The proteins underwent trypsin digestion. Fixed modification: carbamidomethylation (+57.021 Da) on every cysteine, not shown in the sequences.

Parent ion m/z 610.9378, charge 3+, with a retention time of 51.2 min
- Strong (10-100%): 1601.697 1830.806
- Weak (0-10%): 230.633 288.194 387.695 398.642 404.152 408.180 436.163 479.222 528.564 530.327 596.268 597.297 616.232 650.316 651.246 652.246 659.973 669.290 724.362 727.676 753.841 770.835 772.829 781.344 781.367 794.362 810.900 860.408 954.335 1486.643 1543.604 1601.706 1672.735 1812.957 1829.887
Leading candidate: GTAPSGASTGEFEALELR with a calcium ion in place of two protons (+37.947 Da) (unlocalised)
Probability correct: 40%
Peak assignments:
530.327,y4+
1601.706,y15+
1672.735,y16+
954.335,b11+
1543.604,b16+
1486.643,y14-H2O+
1830.806,p+